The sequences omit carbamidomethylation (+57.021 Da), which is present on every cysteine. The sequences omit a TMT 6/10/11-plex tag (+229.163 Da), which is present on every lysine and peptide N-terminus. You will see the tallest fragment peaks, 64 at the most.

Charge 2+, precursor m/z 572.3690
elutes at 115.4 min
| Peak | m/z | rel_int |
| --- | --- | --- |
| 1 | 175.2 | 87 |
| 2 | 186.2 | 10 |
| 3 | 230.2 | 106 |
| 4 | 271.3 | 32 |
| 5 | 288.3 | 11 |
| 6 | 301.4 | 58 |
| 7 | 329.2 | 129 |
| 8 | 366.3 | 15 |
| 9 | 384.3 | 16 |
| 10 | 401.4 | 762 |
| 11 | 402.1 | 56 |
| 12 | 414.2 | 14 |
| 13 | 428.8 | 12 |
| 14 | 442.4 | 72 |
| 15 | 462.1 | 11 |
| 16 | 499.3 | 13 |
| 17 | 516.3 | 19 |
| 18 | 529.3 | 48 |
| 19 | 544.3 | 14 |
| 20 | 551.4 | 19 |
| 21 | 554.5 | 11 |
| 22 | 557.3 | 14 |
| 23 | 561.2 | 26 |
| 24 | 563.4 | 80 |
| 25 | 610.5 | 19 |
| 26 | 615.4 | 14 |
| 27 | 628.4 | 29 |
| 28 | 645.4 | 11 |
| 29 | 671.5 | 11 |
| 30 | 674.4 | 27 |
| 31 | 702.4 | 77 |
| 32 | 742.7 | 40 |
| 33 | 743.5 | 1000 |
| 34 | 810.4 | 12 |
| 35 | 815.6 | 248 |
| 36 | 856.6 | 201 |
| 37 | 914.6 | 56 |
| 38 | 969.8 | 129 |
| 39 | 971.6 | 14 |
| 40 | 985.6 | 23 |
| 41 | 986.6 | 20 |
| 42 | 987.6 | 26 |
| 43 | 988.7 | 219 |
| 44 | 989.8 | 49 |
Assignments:
ion	m/z
y1	175.2
y2	288.3
y3	401.4
y6	702.4
y7	815.6
b1	329.2
b2	442.4
b3	529.3
b4	628.4
b5	743.5
b6	856.6
b7	969.8
y2-17	271.3
a1	301.4
parent-18^2	563.4
Match: VLSVDILR, firm
Mods: only the fixed ones
Calculated mass: 1142.7226 Da
Error: +0.7 ppm
Species: Paratrimastix pyriformis
Measured neutral mass: 1142.723 Da

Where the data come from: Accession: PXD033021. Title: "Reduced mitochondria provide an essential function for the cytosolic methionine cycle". The sample originates from Paratrimastix pyriformis. Sample details: material: cells; tmt channels: differential centrifugation subcellular fractions (LOPIT). Proteolytic enzyme: trypsin. For these measurements the instrument was Orbitrap Fusion and fragmentation was done by CID. Fragment masses are of low resolution, good to about 0.5 m/z.